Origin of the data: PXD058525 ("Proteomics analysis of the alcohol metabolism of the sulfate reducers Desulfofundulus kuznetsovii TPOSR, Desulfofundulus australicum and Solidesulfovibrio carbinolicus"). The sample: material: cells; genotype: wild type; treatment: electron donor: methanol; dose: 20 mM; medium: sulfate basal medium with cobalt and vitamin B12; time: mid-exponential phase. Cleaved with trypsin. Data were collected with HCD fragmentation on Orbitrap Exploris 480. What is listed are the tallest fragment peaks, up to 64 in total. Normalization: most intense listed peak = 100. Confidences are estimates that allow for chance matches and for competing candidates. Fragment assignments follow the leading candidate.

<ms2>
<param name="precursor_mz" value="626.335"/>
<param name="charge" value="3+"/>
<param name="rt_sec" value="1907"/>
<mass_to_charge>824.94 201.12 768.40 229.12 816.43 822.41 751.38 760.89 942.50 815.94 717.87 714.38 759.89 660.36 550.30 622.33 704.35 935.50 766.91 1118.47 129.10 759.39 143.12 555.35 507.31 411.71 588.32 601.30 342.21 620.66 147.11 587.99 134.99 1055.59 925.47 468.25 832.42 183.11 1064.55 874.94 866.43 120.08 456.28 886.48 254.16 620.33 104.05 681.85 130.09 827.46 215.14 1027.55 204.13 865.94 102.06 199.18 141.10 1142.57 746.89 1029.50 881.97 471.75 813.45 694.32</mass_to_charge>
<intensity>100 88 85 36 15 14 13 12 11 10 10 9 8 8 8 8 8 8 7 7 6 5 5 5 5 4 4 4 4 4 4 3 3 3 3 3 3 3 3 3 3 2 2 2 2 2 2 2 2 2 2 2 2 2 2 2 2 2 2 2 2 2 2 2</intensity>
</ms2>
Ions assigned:
147.11	y1
204.13	y2
507.31	y4
254.16	y4^2+
622.33	y5
751.38	y6
822.41	y7
411.71	y7^2+
935.50	y8
468.25	y8^2+
1064.55	y9
660.36	y11^2+
717.87	y12^2+
768.40	y13^2+
824.94	y14^2+
550.30	y14^3+
587.99	y15^3+
229.12	b2
342.21	b3
714.38	b6
813.45	b7
942.50	b8
471.75	b8^2+
1055.59	b9
865.94	b15^2+
129.10	y1-H2O
130.09	y1-NH3
759.39	y13-H2O^2+
759.89	y13-NH3^2+
815.94	y14-H2O^2+
816.43	y14-NH3^2+
925.47	b8-NH3
201.12	a2
620.33	p-H2O^3+
620.66	p-NH3^3+
215.14	int. LT
102.06	E immonium
120.08	F immonium
588.32	y15^3+ iso1
Candidate: DLLTDRVELAEDRFGK
Certainty: 0.99
Modifications: none | Chemical formula: C81H133N23O28 | Monoisotopic mass: 1875.9690 Da | Share of listed intensity explained: 85% | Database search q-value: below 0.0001 | Protein: HlyD family secretion protein (C3Y92_01720, A0A4P6HHR7) | Location: 167-182 | Measured neutral mass: 1875.983 Da | Residues whose order the peaks leave open: R13-F14